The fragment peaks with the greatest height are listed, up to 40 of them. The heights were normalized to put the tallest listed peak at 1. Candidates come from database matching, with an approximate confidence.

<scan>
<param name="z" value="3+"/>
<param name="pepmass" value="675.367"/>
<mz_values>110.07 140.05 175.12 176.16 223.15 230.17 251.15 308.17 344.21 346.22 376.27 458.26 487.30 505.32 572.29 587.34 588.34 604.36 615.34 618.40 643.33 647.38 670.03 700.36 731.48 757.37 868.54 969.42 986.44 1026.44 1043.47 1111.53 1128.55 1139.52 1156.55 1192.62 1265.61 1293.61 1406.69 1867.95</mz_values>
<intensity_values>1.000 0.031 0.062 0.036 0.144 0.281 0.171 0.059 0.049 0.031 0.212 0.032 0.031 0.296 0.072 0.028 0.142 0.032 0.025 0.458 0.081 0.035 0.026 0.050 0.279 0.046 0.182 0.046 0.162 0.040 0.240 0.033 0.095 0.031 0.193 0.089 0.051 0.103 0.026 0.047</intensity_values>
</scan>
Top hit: (+229.16)-NNNAGGNDGIHLIEK(+229.16)
How sure: 0.99
Runners-up: none in contention
Chemical formula: C80[13C]8H144N24[15N]2O28 | Monoisotopic mass: 2023.0852 Da | Backbone bonds with an ion: 13 of 14 | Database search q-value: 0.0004 | Measured neutral mass: 2023.079 Da | Stretches of unproven order: N7-D8
Peak labels: y1+ (376.27), y2+ (505.32), y3+ (618.40), y4+ (731.48), y5+ (868.54), b1+ (344.21), b2+ (458.26), b3+ (572.29), b4+ (643.33), b5+ (700.36), b6+ (757.37), b8+ (986.44), b9+ (1043.47), b10+ (1156.55), b11+ (1293.61), b12+ (1406.69), y2-H2O+ (487.30), b8-NH3+ (969.42), b9-NH3+ (1026.44), b10-NH3+ (1139.52), a4+ (615.34), a10+ (1128.55), a11+ (1265.61), int IH-CO (223.15), int IH (251.15), int GIH (308.17), imm H (110.07), cleaved tag (230.17)

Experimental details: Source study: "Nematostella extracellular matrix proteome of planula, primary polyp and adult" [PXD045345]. Species: Nematostella vectensis. Sample conditions: material: decellularized mesoglea (extracellular matrix). Peptides were generated by digestion with trypsin. The data come from Q Exactive.